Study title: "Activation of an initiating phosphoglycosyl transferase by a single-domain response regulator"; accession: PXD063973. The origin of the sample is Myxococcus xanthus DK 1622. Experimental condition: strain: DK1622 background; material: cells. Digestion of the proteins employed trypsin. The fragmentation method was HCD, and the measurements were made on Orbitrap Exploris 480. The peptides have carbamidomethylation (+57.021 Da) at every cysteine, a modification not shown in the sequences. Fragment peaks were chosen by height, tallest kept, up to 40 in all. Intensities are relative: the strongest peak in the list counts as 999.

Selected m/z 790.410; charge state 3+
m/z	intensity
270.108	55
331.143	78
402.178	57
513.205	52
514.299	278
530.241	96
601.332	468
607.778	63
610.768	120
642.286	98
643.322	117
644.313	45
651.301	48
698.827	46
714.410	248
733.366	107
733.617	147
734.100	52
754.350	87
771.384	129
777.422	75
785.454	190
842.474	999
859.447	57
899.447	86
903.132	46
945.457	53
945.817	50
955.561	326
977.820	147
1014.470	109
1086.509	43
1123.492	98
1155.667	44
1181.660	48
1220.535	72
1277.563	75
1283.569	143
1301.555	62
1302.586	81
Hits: {"MAQAQLQGADAESLLGALSPLER": 0.99}
Modified residues: none | Elemental formula: C100H169N29O35S | Monoisotopic mass: 2368.2057 Da | Share of listed intensity explained: 68% | Bonds covered: 14 of 22 | Taxon: Myxococcus xanthus | Neutral mass: 2368.208 Da
Fragment matches:
270.108	55	?
331.143	78	b3
402.178	57	b4
513.205	52	b5-NH3
514.299	278	y4
530.241	96	b5
601.332	468	y5
607.778	63	?
610.768	120	?
642.286	98	?
643.322	117	b6
644.313	45	?
651.301	48	?
698.827	46	?
714.410	248	y6
733.366	107	?
733.617	147	?
734.100	52	?
754.350	87	b7-NH3
771.384	129	b7
777.422	75	?
785.454	190	y7
842.474	999	y8
859.447	57	?
899.447	86	b9
903.132	46	?
945.457	53	?
945.817	50	?
955.561	326	y9
977.820	147	?
1014.470	109	b10
1086.509	43	?
1123.492	98	?
1155.667	44	y11
1181.660	48	?
1220.535	72	?
1277.563	75	?
1283.569	143	b13-H2O
1301.555	62	?
1302.586	81	?